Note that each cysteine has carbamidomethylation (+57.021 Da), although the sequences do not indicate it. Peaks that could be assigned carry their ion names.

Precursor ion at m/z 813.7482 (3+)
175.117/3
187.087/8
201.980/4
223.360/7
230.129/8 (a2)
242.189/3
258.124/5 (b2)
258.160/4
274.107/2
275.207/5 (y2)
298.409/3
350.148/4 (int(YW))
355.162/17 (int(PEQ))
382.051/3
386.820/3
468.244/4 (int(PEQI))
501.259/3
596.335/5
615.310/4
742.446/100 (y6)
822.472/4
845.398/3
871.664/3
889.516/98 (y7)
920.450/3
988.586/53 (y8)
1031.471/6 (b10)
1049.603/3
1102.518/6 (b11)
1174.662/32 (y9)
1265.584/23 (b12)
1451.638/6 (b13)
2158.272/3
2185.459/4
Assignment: AWKDGLSSADAYWVFPEQIKK 90%
Mods: none | Molecular formula: C115H167N27O32 | Precursor error: -1.8 ppm | Matched intensity: 83% | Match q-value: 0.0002 | Neutral mass: 2438.223 Da | Order not fixed by the main ion series: A1-W2, K3-D10, P16-I19

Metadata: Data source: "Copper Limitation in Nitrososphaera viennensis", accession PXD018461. In terms of species, the sample is from Nitrososphaera viennensis EN76. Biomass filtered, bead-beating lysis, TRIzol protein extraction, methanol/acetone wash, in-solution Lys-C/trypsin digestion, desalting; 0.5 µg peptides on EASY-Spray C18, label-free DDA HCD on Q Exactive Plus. Experimental condition: strain: EN76; material: cells; treatment: copper limitation (TETA chelator); time: 13 days; extract: TRIzol protein extract. The protease used was trypsin. Tandem mass spectra were obtained on Q Exactive Plus. Note that fragments of known charge are reported as if singly charged.